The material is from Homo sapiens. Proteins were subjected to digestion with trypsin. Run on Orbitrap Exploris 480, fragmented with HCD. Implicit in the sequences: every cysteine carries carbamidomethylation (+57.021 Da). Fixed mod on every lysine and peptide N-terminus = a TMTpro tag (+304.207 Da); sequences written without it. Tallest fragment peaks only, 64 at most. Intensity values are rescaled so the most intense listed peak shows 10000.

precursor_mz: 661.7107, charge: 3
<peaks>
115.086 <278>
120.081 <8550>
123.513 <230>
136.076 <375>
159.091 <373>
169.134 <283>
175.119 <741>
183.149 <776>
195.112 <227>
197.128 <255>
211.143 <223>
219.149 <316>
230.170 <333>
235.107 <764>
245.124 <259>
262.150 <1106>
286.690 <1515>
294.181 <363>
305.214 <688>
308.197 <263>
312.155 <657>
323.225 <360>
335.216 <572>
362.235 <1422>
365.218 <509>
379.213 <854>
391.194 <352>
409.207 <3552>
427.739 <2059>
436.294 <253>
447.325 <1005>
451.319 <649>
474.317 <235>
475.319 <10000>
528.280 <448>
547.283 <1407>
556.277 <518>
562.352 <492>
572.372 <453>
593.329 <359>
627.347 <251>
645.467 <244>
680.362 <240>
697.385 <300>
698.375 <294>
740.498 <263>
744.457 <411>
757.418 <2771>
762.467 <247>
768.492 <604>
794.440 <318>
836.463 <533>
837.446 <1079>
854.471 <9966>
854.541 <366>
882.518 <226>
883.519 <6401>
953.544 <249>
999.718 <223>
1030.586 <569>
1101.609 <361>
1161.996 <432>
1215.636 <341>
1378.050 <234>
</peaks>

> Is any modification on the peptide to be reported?
No, nothing to report.

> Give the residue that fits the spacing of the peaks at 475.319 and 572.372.
The gap equals 97.053 and corresponds to proline (P), which has a residue mass of 97.053.

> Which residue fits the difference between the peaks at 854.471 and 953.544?
Taking the difference yields 99.073, in agreement with valine (V), residue mass 99.068.

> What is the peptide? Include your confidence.
1. GLPPVDFVPPIGVESR, probability 99%

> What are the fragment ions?
y1+ (175.119), y2+ (262.150), y3+ (391.194), y5+ (547.283), y7+ (757.418), y7++ (379.213), y8+ (854.471), y8++ (427.739), y9+ (953.544), y11+ (1215.636), b1+ (362.235), b2+ (475.319), b3+ (572.372), b5+ (768.492), b6+ (883.519), b7+ (1030.586), y2-NH3+ (245.124), y8-H2O+ (836.463), y8-NH3+ (837.446), a2+ (447.325), a5+ (740.498), int. PV-CO (169.134), int. LP-CO (183.149), int. PP (195.112), int. PV (197.128), int. LP (211.143), int. PPV (294.181), int. LPP (308.197), int. PVD (312.155), int. PPIG (365.218), int. PPVD (409.207), int. PPVDF (556.277), int. PPIGVE (593.329), immonium F (120.081), intact tag (305.214)

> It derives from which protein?
Mannosyl-oligosaccharide 1,2-alpha-mannosidase IA (MAN1A1, P33908), residues 170 to 185.